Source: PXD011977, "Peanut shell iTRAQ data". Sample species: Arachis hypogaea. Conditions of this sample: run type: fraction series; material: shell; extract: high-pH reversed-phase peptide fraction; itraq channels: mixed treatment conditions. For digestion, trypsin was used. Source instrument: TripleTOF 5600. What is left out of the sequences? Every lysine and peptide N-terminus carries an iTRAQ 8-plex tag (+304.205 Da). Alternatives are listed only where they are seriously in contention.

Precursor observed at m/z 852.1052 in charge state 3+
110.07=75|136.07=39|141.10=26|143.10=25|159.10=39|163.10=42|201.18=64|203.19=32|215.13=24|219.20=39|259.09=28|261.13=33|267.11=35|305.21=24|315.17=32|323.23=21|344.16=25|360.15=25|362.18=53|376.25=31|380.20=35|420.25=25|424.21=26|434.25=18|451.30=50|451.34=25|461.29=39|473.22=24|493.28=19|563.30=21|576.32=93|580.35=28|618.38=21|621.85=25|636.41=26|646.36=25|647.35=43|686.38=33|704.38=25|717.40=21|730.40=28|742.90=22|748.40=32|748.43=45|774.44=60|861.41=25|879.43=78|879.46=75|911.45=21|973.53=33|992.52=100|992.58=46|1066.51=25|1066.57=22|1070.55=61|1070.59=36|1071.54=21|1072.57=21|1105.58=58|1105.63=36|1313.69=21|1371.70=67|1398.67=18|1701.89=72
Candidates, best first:
#1 GVDATMILHELPYTEEK | very strong
Mods: only the fixed ones | Elemental formula: C100[13C]14H184N26[15N]2O35S | Calculated mass: 2553.3610 Da | Precursor error: -26.3 ppm | Explained intensity: 35% | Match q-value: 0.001 | Neutral mass: 2553.294 Da
Labelled peaks:
992.52 → b7+
576.32 → b3+
879.46 → b6+
110.07 → imm H
1371.70 → b10+
1070.55 → y6+
647.35 → b4+
136.07 → imm Y
461.29 → b2+
1105.63 → b8+
973.53 → y5+
748.40 → b5+
730.40 → b5-H2O+
580.35 → y2+
621.85 → b9++
305.21 → cleaved tag
742.90 → b11++
493.28 → ILHE internal